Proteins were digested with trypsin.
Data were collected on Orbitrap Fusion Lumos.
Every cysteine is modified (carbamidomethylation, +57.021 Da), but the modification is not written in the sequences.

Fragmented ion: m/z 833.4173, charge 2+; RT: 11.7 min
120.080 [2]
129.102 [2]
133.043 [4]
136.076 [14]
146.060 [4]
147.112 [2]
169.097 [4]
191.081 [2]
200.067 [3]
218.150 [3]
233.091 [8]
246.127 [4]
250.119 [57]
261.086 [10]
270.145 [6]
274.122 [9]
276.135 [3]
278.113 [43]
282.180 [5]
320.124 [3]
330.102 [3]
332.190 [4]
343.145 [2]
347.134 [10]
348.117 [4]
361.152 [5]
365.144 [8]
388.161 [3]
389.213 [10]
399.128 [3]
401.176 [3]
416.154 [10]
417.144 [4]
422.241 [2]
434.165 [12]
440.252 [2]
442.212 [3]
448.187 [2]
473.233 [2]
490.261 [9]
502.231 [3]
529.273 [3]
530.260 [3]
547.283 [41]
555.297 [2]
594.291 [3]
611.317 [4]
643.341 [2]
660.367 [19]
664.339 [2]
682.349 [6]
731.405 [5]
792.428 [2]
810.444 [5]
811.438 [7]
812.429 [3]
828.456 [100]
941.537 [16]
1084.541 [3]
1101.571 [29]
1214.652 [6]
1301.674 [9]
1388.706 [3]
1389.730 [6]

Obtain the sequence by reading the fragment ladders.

Taking the precursor at m/z 833.4173 with its charge of 2+, we get a neutral mass of 1664.820 Da.

y series, read from the C-terminus, starting from water plus a proton (19.018):
y1 147.112: +128.094 = K
y2 218.150: +71.038 = A
y3 332.190: +114.040 = N
y4 389.213: +57.023 = G
y5 490.261: +101.048 = T
y6 547.283: +57.022 = G
y7 660.367: +113.084 = L/I
y8 731.405: +71.038 = A
y9 828.456: +97.051 = P
y10 941.537: +113.081 = L/I
y11 1101.571: +160.034 = C(+57.02)
y12 1214.652: +113.081 = L/I
y13 1301.674: +87.022 = S
y14 1388.706: +87.032 = S
Delta (MH+ - last y): 277.12 = a gap that could be N + Y

b-ion ladder, read starting at the N-terminus, from a single proton (1.007):
b2 278.113: +277.106 = a gap that could be N + Y
b3 365.144: +87.031 = S

Combined: [277.106 Da]SSLCLPALGTGNAK. These steps give only the mass of each gap. Each L may be isoleucine.

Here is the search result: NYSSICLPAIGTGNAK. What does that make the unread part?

NY accounts for the 277.106 gap (calc. 277.106).
Calculated mass 1664.819 Da; observed 1664.820 Da.

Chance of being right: 0.99
Ions assigned: 147.112: y1+, 218.150: y2+, 332.190: y3+, 389.213: y4+, 490.261: y5+, 547.283: y6+, 660.367: y7+, 731.405: y8+, 828.456: y9+, 941.537: y10+, 1101.571: y11+, 1214.652: y12+, 1301.674: y13+, 1388.706: y14+, 278.113: b2+, 365.144: b3+, 129.102: y1-H2O+, 473.233: y5-NH3+, 529.273: y6-H2O+, 530.260: y6-NH3+, 643.341: y7-NH3+, 810.444: y9-H2O+, 811.438: y9-NH3+, 1084.541: y11-NH3+, 261.086: b2-NH3+, 347.134: b3-H2O+, 348.117: b3-NH3+, 434.165: b4-H2O+, 250.119: a2+, 169.097: int PA, 246.127: int IC-CO, 274.122: int IC, 282.180: int LPA, 343.145: int SIC-H2O, 361.152: int SIC, 440.252: int PAIGT, 442.212: int CLPA, 448.187: int SSIC, 133.043: imm C(cam), 136.076: imm Y